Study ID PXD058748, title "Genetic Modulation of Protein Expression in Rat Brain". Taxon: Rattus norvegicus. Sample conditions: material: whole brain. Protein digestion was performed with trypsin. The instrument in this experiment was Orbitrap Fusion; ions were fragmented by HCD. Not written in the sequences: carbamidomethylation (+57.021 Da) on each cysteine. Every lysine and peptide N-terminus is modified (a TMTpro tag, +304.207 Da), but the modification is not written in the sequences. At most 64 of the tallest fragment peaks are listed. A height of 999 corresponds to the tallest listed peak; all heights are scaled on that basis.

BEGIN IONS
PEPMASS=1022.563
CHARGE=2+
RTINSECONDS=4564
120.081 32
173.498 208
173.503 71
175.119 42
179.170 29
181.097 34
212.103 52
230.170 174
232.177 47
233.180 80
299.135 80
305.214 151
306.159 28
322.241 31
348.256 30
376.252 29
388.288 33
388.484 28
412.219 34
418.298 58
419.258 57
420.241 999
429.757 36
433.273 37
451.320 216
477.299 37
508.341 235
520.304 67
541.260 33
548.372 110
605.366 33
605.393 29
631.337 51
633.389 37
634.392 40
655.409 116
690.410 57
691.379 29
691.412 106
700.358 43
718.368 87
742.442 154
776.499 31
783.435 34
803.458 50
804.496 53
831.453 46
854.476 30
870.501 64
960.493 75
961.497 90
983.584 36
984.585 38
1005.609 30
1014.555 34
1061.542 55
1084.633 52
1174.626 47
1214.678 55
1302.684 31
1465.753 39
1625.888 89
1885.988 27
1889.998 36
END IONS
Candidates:
#1 DPNSIETLQSFGK, 0.99
Molecular formula: C78[13C]14H148N18[15N]4O29; Matched intensity: 58%; Backbone bonds with an ion: 11 of 12; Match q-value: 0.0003; Order not shown by the fragments: P2-N3
Peaks accounted for:
120.08	immonium F
212.10	PN internal
299.14	PNS internal
305.21	intact tag
412.22	PNSI internal
420.24	b1
451.32	y1
508.34	y2
541.26	PNSIE internal
631.34	b3
655.41	y3
700.36	b4-H2O
718.37	b4
742.44	y4
803.46	a5
831.45	b5
870.50	y5
960.49	b6
961.50	b6 M+1
983.58	y6
984.59	y6 M+1
1061.54	b7
1084.63	y7
1174.63	b8
1302.68	b9